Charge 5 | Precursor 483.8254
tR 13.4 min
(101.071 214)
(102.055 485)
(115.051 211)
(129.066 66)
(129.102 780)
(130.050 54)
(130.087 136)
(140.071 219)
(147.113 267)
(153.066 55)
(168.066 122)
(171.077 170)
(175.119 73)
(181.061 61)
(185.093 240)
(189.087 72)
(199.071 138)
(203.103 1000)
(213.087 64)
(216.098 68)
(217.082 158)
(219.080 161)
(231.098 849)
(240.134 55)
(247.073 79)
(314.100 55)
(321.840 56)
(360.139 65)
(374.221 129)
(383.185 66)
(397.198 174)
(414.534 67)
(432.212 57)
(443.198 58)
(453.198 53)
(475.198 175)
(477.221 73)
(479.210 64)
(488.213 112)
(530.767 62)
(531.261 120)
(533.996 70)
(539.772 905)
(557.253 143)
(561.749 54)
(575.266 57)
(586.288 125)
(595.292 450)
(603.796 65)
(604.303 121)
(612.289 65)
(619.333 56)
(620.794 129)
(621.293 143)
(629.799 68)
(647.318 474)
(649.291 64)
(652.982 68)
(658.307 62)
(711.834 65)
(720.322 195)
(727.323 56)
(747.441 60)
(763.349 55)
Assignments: 147.113 y1 +K, 619.333 y5, 747.441 y6 +K, 374.221 y6 2+, 321.840 y8 3+ +SE, 539.772 y9 2+ +D, 603.796 y10 2+ +Q, 647.318 y11 2+ +S, 711.834 y12 2+ +E, 231.098 b2 +TE, 360.139 b3 +E, 561.749 b10 2+, 129.102 y1-H2O, 130.087 y1-NH3, 530.767 y9-H2O 2+, 531.261 y9-NH3 2+, 595.292 y10-NH3 2+, 213.087 b2-H2O, 658.307 b6-H2O, 488.213 b9-H2O 2+, 203.103 a2, 171.077 int TS-H2O, 189.087 int TS, 199.071 int SE-H2O, 216.098 int SQ, 217.082 int SE, 101.071 imm(Q), 102.055 imm(E)
Sequences that fit: {"TEETSKETSESQDSEKENTKK": 0.99}
Mods: none
Chemical formula: C95H159N27O46
Precursor mass error: -1.1 ppm
Cleavages seen: 10 of 20
From protein: Small ribosomal subunit protein mS31 (MRPS31, Q92665)
Organism: Homo sapiens
Observed mass: 2414.091 Da
Order not fixed by the main ion series: T1-E2, T4-S9, S14-E15, E17-K20

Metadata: Sample species: Homo sapiens. Conditions of this sample: strain: HEK293T; medium: DMEM with 10% fetal calf serum and 2 mM glutamine; method: Q Exactive, HCD, label-free. Protease for the digest: trypsin. Ions fragmented via HCD.